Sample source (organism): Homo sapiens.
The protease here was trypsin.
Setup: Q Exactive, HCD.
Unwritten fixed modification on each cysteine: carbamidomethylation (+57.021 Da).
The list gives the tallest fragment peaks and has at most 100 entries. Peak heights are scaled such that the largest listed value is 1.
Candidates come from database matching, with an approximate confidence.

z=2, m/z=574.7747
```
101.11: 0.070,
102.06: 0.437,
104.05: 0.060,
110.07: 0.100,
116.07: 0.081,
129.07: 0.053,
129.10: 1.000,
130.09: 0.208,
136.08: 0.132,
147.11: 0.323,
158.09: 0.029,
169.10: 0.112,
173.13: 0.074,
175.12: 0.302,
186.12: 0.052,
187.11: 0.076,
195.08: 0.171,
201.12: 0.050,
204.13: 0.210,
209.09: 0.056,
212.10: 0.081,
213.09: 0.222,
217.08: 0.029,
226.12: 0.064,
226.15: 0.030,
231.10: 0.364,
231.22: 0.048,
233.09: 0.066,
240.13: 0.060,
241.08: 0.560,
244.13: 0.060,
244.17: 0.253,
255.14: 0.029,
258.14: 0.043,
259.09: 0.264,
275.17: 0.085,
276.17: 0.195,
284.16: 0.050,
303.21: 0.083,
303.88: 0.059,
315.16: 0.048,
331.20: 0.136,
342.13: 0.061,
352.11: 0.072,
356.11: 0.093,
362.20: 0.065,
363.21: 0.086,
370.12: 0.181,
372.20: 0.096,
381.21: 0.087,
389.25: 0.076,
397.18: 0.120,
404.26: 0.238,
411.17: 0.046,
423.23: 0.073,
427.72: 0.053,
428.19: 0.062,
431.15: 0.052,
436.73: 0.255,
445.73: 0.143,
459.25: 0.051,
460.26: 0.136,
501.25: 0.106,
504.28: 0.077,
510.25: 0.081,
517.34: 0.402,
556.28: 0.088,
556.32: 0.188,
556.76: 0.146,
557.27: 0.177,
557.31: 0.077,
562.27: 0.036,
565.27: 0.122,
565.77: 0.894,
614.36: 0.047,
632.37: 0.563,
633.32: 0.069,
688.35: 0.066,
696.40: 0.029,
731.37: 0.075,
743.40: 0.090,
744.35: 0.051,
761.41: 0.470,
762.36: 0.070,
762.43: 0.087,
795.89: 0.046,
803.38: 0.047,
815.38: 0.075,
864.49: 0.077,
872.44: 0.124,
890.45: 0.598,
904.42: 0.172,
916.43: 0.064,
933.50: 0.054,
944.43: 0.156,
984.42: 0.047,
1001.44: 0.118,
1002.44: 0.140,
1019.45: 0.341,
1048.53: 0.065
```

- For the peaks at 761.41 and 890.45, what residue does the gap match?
  The separation is 129.04, consistent with glutamate (E) at residue mass 129.04.

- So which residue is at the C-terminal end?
  Lysine (K)

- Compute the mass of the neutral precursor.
  Result 1147.535 Da; calc: (m/z − 1.00728) × 2.

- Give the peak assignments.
  147.11,y1
303.21,y2
404.26,y3
517.34,y4
632.37,y5
761.41,y6
381.21,y6++
890.45,y7
445.73,y7++
510.25,y8++
259.09,b2
1002.44,b8
129.10,y1-H2O
130.09,y1-NH3
614.36,y5-H2O
743.40,y6-H2O
372.20,y6-H2O++
872.44,y7-H2O
436.73,y7-H2O++
501.25,y8-H2O++
241.08,b2-H2O
370.12,b3-H2O
984.42,b8-H2O
102.06,a1
231.10,a2
565.77,precursor-H2O++
101.11,imm K

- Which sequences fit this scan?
  EEEEN[Deamidated]LTRK
Posterior probability: 0.99